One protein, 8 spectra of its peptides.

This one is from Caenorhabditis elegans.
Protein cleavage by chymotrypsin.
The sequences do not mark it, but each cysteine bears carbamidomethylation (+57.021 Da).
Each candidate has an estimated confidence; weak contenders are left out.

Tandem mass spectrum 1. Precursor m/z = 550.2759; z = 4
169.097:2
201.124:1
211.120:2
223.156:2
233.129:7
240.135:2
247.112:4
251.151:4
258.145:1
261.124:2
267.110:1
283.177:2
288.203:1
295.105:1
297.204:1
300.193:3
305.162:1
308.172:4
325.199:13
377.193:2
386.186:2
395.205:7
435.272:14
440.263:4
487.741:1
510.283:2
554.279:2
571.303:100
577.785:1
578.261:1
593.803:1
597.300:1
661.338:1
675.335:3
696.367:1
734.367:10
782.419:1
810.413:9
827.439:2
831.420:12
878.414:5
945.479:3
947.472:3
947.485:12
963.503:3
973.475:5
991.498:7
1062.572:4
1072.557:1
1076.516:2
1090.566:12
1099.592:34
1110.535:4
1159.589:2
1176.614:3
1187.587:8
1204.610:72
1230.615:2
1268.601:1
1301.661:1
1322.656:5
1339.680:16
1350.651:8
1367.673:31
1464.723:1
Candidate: KEHPDRDLVNYPYPARPM
Confidence: near certain, 99%
Peak annotations: int PA 169.097, int YP-CO 233.129, b2-H2O 240.135, y2 247.112, b2 258.145, int YP 261.124, int EH 267.110, int PAR 325.199, b3-H2O 377.193, y3-NH3 386.186, b3 395.205, b8-NH3^2 487.741, y5-NH3 554.279, y5 571.303, b10-H2O^2 593.803, int PDRDL 597.300, b11-H2O^2 675.335, int PDRDLV 696.367, y6 734.367, y7 831.420, b7 878.414, a8 963.503, b8 991.498, a9 1062.572, b9-H2O 1072.557, b9 1090.566, a10 1176.614, b10-NH3 1187.587, b10 1204.610, a11 1339.680, b11-NH3 1350.651, b11 1367.673, b12 1464.723

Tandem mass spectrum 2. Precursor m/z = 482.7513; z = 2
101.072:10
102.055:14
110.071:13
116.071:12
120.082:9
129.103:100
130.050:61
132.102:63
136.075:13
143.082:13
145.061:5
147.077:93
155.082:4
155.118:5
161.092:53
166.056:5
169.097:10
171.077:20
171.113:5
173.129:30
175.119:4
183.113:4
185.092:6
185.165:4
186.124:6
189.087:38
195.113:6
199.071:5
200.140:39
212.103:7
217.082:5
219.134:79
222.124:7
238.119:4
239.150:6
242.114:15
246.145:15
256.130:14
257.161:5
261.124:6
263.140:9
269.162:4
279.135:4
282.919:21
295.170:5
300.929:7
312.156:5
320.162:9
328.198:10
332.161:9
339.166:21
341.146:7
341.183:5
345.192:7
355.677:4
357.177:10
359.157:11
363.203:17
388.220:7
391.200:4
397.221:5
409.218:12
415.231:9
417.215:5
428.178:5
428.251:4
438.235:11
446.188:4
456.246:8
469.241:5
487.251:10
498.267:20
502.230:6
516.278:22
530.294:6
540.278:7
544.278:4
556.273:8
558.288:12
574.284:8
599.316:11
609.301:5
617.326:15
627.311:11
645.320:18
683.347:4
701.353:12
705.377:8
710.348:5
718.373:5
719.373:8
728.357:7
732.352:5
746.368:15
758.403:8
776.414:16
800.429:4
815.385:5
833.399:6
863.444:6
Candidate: TSAKQTESL
Confidence: near certain, 99%
Peak annotations: imm Q 101.072, imm E 102.055, y1 132.102, a2 161.092, b2-H2O 171.077, b2 189.087, y2 219.134, b3-H2O 242.114, int AKQ 328.198, int QTE-H2O 341.146, int QTE 359.157, b4 388.220, int SAKQ 415.231, int QTES 446.188, int KQTE 487.251, b5-H2O 498.267, b5 516.278, b6-H2O 599.316, b6 617.326, y6 705.377, a7 718.373, b7-H2O 728.357, b7 746.368, y7-H2O 758.403, y7 776.414, b8-H2O 815.385, b8 833.399, y8 863.444

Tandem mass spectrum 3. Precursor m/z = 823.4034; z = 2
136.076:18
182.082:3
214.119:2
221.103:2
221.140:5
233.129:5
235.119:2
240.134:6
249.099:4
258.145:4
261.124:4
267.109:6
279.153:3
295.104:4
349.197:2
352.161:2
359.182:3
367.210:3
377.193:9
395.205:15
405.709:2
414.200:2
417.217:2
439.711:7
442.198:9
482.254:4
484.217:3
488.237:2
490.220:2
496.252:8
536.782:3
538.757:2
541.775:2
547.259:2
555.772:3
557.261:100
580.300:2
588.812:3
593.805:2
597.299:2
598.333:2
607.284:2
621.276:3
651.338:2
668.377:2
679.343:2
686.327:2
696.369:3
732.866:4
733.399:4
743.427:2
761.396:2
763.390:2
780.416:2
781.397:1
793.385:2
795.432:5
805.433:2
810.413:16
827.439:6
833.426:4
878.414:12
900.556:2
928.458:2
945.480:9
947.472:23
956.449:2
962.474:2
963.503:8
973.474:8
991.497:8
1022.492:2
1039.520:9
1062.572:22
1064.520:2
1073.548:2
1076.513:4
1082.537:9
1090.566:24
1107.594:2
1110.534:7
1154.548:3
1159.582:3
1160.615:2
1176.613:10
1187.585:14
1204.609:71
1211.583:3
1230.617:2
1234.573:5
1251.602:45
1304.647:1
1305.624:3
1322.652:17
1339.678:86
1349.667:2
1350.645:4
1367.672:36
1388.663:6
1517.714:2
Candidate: KEHPDRDLVNYPY
Confidence: near certain, 99%
Peak annotations: imm Y 136.076, y1 182.082, int VN 214.119, int HP 235.119, b2-H2O 240.134, int EH-H2O 249.099, b2 258.145, y2-H2O 261.124, int EH 267.109, a3 367.210, b3-H2O 377.193, b3 395.205, b7^2 439.711, y3 442.198, int PDRD 484.217, b8^2 496.252, b9-H2O^2 536.782, b10-H2O^2 593.805, int PDRDL 597.299, b5 607.284, y11-NH3^2 686.327, int PDRDLV 696.369, b12^2 732.866, b6 763.390, b7 878.414, a8 963.503, b8 991.497, y8-NH3 1022.492, y8 1039.520, a9 1062.572, b9-NH3 1073.548, b9 1090.566, y9 1154.548, a10 1176.613, b10-NH3 1187.585, b10 1204.609, y10-NH3 1234.573, y10 1251.602, a11 1339.678, b11-H2O 1349.667, b11-NH3 1350.645, b11 1367.672, y11 1388.663, y12 1517.714

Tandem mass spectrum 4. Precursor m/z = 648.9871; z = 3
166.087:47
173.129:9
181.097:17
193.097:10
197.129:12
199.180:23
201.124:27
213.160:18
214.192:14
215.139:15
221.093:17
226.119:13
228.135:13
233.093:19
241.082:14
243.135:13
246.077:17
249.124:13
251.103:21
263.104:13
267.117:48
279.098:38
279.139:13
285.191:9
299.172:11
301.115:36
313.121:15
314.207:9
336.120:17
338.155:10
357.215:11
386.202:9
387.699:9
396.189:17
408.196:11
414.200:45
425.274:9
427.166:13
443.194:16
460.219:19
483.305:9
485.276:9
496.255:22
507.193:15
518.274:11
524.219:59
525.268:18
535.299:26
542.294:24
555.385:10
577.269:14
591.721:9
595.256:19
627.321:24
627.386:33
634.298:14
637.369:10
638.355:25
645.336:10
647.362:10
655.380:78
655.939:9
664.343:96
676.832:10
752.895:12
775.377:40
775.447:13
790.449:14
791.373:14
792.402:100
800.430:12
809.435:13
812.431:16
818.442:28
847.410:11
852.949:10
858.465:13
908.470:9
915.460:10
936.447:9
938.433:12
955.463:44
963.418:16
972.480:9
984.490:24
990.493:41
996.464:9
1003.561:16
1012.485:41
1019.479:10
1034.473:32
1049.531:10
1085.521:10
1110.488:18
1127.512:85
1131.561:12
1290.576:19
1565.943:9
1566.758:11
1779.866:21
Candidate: KIDQGLYN(+0.98)GYQERVNF
Confidence: near certain, 99%
Peak annotations: y1 166.087, int GY-CO 193.097, a2 214.192, int GY 221.093, int YN(+0.98)-CO 251.103, y2-NH3 263.104, int YN(+0.98) 279.098, int QGL 299.172, int DQG 301.115, int YN(+0.98)G 336.120, b3 357.215, y6-H2O^2 387.699, int IDQG 414.200, b4 485.276, y4-NH3 518.274, b5-NH3 525.268, y4 535.299, b5 542.294, a6 627.386, b6-H2O 637.369, b6-NH3 638.355, b6 655.380, y5 664.343, y6-NH3 775.377, a7 790.449, y6 792.402, b7-H2O 800.430, b7 818.442, b8-H2O 915.460, y7-NH3 938.433, y7 955.463, b9-H2O 972.480, b9 990.493, y8 1012.485, y9-NH3 1110.488, y9 1127.512, y10 1290.576, b13 1566.758, b15 1779.866

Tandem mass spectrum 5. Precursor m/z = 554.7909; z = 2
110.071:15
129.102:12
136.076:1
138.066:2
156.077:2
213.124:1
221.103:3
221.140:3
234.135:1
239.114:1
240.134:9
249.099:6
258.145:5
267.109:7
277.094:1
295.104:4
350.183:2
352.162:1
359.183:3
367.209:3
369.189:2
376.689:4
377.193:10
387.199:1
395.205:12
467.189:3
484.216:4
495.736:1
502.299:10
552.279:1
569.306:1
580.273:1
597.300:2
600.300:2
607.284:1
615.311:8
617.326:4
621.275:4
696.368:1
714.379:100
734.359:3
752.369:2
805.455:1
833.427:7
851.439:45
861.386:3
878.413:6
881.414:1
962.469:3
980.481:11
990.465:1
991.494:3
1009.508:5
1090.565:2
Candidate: KEHPDRDLV
Confidence: near certain, 99%
Peak annotations: imm H 110.071, int EH-CO 239.114, b2-H2O 240.134, int EH-H2O 249.099, b2 258.145, int EH 267.109, a3 367.209, int PDR 369.189, b3-H2O 377.193, b3 395.205, int PDRD 484.216, y4 502.299, int PDRDL 597.300, y5-NH3 600.300, b5 607.284, y5 617.326, y6-H2O 696.368, y6 714.379, y7-H2O 833.427, y7 851.439, b7-NH3 861.386, b7 878.413, y8-H2O 962.469, y8 980.481, b8 991.494

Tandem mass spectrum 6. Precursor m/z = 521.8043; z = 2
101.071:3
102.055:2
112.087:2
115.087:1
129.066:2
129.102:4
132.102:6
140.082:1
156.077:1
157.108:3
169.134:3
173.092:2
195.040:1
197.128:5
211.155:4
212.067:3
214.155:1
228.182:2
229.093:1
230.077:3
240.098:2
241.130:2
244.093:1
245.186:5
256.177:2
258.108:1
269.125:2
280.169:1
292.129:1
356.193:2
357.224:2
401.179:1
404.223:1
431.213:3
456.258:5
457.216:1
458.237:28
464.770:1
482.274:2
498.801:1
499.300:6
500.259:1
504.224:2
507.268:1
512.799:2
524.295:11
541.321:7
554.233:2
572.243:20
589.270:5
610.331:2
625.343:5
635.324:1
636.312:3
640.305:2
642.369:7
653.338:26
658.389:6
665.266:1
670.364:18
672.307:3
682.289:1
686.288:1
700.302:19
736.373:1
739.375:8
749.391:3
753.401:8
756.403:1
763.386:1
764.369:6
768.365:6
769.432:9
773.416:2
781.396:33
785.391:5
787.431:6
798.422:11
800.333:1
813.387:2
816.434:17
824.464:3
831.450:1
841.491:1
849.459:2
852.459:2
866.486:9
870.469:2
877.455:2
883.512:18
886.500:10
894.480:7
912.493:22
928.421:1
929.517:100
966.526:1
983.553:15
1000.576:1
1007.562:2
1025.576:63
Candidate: RVEREQLL
Confidence: near certain, 99%
Peak annotations: imm Q 101.071, imm E 102.055, imm R-NH3 112.087, y1 132.102, a2 228.182, y2 245.186, b2 256.177, a3 357.224, b7^2 456.258, parent-H2O^2 512.799, b4-NH3 524.295, b4 541.321, a5 642.369, b5-NH3 653.338, y5 658.389, b5 670.364, b6-NH3 781.396, y6 787.431, b6 798.422, y7 886.500, b7-NH3 894.480

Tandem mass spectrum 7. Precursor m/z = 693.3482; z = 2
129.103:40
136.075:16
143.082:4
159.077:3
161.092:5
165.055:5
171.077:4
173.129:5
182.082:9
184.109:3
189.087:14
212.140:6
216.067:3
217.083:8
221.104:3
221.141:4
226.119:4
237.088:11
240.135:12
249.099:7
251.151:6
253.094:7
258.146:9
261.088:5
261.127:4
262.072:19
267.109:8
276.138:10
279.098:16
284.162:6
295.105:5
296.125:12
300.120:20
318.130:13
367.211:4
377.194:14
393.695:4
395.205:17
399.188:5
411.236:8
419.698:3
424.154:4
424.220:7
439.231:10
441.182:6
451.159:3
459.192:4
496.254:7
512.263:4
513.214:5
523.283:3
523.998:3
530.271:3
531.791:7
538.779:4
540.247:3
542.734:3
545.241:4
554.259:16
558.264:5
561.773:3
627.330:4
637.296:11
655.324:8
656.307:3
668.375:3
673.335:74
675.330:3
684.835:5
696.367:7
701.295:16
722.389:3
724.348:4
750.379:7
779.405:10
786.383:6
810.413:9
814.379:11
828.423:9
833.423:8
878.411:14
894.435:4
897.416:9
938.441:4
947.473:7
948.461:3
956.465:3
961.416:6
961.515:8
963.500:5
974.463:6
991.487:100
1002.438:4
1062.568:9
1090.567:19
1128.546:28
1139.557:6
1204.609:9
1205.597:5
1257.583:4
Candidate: KEHPDRDLVNY
Confidence: very likely, 90%
Peak annotations: imm Y 136.075, y1 182.082, b2-H2O 240.135, b2 258.146, y2-NH3 279.098, y2 296.125, a3 367.211, b3-H2O 377.194, b3 395.205, b8^2 496.254, parent-NH3^2 684.835, int PDRDLV 696.367, y6 779.405, b7 878.411, y7 894.435, b8-NH3 974.463, a9 1062.568, b9 1090.567, y9 1128.546, b10 1204.609, y10 1257.583

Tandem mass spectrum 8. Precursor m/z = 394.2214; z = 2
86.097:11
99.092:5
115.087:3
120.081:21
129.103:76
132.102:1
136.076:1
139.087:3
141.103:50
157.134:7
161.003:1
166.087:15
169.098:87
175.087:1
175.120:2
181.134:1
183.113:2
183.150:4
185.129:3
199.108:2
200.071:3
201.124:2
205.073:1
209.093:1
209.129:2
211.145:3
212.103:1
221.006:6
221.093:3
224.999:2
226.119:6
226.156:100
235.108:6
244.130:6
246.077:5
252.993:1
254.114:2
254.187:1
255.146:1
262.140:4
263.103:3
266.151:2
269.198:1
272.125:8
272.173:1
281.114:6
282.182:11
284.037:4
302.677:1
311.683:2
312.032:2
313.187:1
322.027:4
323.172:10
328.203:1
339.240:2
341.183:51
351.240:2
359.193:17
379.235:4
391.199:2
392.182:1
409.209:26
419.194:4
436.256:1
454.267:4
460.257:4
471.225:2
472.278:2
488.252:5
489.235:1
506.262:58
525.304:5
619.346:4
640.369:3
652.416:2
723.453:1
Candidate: PAIPKDF
Confidence: near certain, 99%
Peak annotations: imm L/I 86.097, imm F 120.081, a2 141.103, int AI-CO 157.134, y1 166.087, b2 169.098, int IP-CO 183.150, int AI 185.129, int IP 211.145, int PK 226.156, int KD 244.130, a3 254.187, y2-H2O 263.103, y2 281.114, b3 282.182, b6-H2O^2 302.677, b6^2 311.683, int IPK 339.240, int PKD 341.183, a4 351.240, b4 379.235, y3-H2O 391.199, y3-NH3 392.182, y3 409.209, int IPKD 454.267, y4-H2O 488.252, y4-NH3 489.235, y4 506.262, y5 619.346

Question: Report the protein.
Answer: ATP synthase F(0) complex subunit B2, mitochondrial (asb-2, Q19126).

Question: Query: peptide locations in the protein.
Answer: PAIPKDF (78-84), KEHPDRDLV (85-93), KEHPDRDLVNY (85-95), KEHPDRDLVNYPY (85-97), KEHPDRDLVNYPYPARPM (85-102), KIDQGLYNGYQERVNF (172-187), TSAKQTESL (205-213), RVEREQLL (263-270).

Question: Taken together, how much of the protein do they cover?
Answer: The coverage comes to 58 of 305 residues, or 19%.